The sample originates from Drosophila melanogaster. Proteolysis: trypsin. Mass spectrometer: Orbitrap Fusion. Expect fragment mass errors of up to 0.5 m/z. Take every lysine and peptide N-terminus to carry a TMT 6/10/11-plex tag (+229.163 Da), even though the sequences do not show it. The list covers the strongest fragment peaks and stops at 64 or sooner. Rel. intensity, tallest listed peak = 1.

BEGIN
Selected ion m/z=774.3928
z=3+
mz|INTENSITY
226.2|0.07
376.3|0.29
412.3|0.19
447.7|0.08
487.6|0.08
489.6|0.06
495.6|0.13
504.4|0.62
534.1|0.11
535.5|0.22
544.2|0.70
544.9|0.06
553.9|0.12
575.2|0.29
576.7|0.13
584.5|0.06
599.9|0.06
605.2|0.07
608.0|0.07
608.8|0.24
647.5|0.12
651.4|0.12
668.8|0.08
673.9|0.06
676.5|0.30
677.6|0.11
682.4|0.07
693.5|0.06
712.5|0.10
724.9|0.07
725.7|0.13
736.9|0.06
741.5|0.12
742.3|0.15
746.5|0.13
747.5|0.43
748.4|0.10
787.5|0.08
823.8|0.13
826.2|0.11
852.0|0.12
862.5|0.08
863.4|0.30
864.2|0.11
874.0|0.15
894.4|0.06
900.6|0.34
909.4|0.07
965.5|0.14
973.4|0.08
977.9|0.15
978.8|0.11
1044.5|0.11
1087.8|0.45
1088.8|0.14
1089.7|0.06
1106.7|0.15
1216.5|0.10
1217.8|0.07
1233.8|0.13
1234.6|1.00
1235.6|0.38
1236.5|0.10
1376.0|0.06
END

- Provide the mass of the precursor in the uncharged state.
  2320.157 Da, calculated as (m/z − 1.00728) × 3.

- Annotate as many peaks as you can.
  - 376.3: y1
- 504.4: y2
- 575.2: y3
- 676.5: y4
- 862.5: y6
- 1087.8: y8
- 544.2: y8^2
- 647.5: b4
- 863.4: b6
- 1106.7: b8
- 553.9: b8^2
- 1234.6: b9
- 823.8: b13^2
- 874.0: b14^2
- 909.4: b15^2
- 535.5: y8-H2O^2
- 1216.5: b9-H2O
- 900.6: b15-H2O^2
- 787.5: y12^2 or y5-H2O
- 677.6: y4 iso1
- 864.2: b6 iso1
- 1088.8: y8 iso1
- 1235.6: b9 iso1

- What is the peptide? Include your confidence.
  TTSQTDNEQPQGETAQK (near certain, 99%)

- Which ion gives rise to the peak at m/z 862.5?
  It is y6 at m/z 862.5: the last 6 residues (GETAQK), charge 1+.

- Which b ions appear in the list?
  b4, b6, b8, b9, b13, b14 and b15.

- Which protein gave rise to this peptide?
  LD30155p (lost, Q9VN21), residues 312 to 328.

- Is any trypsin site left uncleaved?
  It has none.